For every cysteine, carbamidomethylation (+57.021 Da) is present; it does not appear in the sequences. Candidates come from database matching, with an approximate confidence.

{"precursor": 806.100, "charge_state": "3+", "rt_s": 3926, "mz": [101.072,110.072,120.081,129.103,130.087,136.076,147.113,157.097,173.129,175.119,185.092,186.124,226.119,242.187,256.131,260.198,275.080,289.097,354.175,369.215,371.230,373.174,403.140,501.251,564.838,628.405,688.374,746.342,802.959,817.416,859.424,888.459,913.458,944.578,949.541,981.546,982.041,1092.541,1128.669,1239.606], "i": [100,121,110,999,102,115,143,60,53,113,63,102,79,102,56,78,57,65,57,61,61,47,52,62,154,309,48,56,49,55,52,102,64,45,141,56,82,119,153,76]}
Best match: LKESINCQLSDPSSTKPGTLLK (confidence 90%)
Modified residues: only the fixed ones; Molecular formula: C103H178N28O36S; Calculated monoisotopic mass: 2415.2679 Da; Matched intensity: 56%; Cleavages seen: 7 of 21; Protein: Tripartite motif-containing protein 14 (TRIM14, Q14142); Residues: 231-252; Organism: Homo sapiens; Order not fixed by the main ion series: L1-K2, S4-D11, P12-S13, S14-K16, P17-L20
Identified fragments: imm(Q) 101.07, y1-H2O 129.10, y1-NH3 130.09, y1 147.11, b2 242.19, int. PGT 256.13, y2 260.20, int. PGTL 369.22, b3 371.23, int. PSST 373.17, int. NCQ 403.14, y11^2+ 564.84, y6 628.41, y9 944.58, y11 1128.67

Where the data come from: Derived from Homo sapiens. Recorded for this sample: material: peripheral blood mononuclear cells; treatment: inflammatory stimulation; extract: nuclear proteins; method: Q Exactive LC-MS/MS. Proteins were subjected to digestion with trypsin. Which fragmentation method? HCD.